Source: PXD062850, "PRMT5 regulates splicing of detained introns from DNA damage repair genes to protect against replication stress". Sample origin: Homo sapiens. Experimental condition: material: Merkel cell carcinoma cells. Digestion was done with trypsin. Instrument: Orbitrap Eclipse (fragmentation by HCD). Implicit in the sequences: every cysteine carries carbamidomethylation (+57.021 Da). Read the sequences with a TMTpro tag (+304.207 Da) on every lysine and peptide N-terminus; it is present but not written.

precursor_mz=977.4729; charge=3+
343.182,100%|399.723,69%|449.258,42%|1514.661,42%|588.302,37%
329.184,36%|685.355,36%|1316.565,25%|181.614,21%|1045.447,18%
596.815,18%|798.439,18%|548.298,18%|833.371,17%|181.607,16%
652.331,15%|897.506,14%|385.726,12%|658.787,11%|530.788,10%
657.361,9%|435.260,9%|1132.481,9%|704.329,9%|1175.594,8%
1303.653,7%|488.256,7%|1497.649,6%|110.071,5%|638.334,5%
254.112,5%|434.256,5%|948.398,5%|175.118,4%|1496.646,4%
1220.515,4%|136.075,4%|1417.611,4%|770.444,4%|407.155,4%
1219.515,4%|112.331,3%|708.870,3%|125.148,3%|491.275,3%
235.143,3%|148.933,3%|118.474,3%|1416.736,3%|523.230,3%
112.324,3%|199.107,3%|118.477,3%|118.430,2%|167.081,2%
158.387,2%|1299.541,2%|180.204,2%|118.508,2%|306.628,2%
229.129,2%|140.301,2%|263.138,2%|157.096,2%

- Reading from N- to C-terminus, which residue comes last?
  Arginine, written R.

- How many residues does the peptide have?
  24 amino acid residues.

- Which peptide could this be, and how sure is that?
  EGGHIVYDQLPTPSSPDESENQAR - very strong

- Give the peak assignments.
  {"175.118": "y1", "488.256": "y4", "704.329": "y6", "833.371": "y7", "948.398": "y8", "1045.447": "y9", "523.230": "y9++", "1132.481": "y10", "1219.515": "y11", "1316.565": "y12", "658.787": "y12++", "1417.611": "y13", "1514.661": "y14", "434.256": "b1", "491.275": "b2", "548.298": "b3", "685.355": "b4", "343.182": "b4++", "798.439": "b5", "399.723": "b5++", "897.506": "b6", "449.258": "b6++", "530.788": "b7++", "1175.594": "b8", "588.302": "b8++", "1303.653": "b9", "652.331": "b9++", "1416.736": "b10", "708.870": "b10++", "229.129": "y2-NH3", "1299.541": "y12-NH3", "1496.646": "y14-H2O", "1497.649": "y14-NH3", "657.361": "a4", "770.444": "a5", "199.107": "int. PT", "235.143": "int. VY-CO", "263.138": "int. VY", "407.155": "int. YDQ", "110.071": "imm H", "136.075": "imm Y", "1220.515": "y11 13C"}